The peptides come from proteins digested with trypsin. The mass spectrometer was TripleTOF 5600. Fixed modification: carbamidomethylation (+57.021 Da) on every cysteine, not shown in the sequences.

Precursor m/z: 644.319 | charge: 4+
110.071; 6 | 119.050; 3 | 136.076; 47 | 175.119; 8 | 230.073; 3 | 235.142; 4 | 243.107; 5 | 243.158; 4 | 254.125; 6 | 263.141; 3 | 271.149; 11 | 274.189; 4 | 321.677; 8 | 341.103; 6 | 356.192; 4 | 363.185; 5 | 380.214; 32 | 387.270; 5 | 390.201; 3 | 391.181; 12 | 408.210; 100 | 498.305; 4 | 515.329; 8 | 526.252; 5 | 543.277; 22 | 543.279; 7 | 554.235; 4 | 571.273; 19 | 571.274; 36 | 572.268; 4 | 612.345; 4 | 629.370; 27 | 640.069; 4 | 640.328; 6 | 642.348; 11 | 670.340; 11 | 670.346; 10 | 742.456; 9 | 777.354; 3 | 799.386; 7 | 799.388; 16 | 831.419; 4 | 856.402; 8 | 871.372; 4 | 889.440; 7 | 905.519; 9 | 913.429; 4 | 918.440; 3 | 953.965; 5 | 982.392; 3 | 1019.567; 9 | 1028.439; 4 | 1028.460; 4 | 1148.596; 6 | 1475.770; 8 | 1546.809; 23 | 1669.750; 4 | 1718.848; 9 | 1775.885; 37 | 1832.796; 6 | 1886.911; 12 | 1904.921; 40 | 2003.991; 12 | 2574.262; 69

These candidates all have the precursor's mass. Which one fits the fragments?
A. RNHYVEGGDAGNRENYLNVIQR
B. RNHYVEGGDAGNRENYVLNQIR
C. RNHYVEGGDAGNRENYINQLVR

(C)
Count the b and y ions that match: 24 for A, 22 for B and 26 for C.

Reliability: 0.99
Peak identities: 110.07 [H immonium], 136.08 [Y immonium], 175.12 [y1], 235.14 [int YV-CO], 243.11 [int NQ], 243.16 [a2], 254.13 [b2-NH3], 263.14 [int YV], 271.15 [b2], 274.19 [y2], 356.19 [int INQ], 380.21 [a3], 387.27 [y3], 390.20 [b3-H2O], 391.18 [b3-NH3], 408.21 [b3], 498.31 [y4-NH3], 515.33 [y4], 543.28 [a4], 571.27 [b4], 612.35 [y5-NH3], 629.37 [y5], 640.07 [precursor-NH3++++], 642.35 [a5], 670.34 [b5], 742.46 [y6], 799.39 [b6], 831.42 [y14++], 856.40 [b7], 905.52 [y7], 913.43 [b8], 1019.57 [y8], 1028.46 [b9], 1148.60 [y9], 1475.77 [y12], 1546.81 [y13], 1669.75 [b15], 1718.85 [y15], 1775.89 [y16], 1832.80 [b16], 1886.91 [y17-H2O], 1904.92 [y17], 2003.99 [y18], 2574.26 [precursor]